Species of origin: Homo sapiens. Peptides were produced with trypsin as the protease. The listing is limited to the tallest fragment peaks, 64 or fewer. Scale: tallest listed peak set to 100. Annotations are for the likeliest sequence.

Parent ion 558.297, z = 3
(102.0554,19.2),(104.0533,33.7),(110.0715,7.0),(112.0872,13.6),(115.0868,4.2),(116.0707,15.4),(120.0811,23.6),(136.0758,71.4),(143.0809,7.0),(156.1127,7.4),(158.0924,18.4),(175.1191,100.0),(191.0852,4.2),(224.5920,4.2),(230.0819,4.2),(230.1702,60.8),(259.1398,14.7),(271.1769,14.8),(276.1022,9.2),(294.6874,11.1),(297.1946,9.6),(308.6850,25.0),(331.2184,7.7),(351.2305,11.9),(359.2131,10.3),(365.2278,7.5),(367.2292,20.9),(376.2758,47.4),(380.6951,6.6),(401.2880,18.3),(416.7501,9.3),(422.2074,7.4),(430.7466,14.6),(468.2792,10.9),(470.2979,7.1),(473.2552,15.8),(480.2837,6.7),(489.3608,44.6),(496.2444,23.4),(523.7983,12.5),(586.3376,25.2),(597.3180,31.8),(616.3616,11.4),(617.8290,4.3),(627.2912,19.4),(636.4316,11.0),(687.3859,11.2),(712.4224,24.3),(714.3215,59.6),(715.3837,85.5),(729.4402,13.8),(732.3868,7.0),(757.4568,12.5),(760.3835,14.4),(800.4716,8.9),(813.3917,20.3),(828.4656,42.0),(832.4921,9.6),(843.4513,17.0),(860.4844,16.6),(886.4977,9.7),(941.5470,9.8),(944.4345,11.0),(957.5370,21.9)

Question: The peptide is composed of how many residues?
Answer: Its length is 12 residues.

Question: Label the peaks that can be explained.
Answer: 175.1191 -> y1, 136.0758 -> Y immonium, 230.1702 -> whole tag, 714.3215 -> y6, 104.0533 -> M immonium, 308.6850 -> b3^2, 712.4224 -> b4-17, 813.3917 -> y7, 627.2912 -> y5, 102.0554 -> E immonium, 158.0924 -> y1-17, 843.4513 -> b5-17, 860.4844 -> b5, 259.1398 -> y2-17, 430.7466 -> b5^2, 729.4402 -> b4, 112.0872 -> R-17 immonium, 523.7983 -> b7^2, 616.3616 -> b3, 944.4345 -> y8, 941.5470 -> b6-18, 832.4921 -> a5, 276.1022 -> int SMG, 365.2278 -> b4^2, 422.2074 -> y3-17, 470.2979 -> b2-17, 480.2837 -> b6^2, 617.8290 -> b9^2

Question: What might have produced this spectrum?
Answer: [+229.1629]-RTELMVSMGYTR
Certainty: almost certain, 98%

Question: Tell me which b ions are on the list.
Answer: b3, b4, b5, b6, b7 and b9.

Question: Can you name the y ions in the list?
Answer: y1, y5, y6, y7 and y8.

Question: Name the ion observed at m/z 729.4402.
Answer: m/z 729.4402 represents b4, namely the first 4 residues (RTEL), charge 1+.

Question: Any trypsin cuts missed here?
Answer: 1 left uncut: after R1.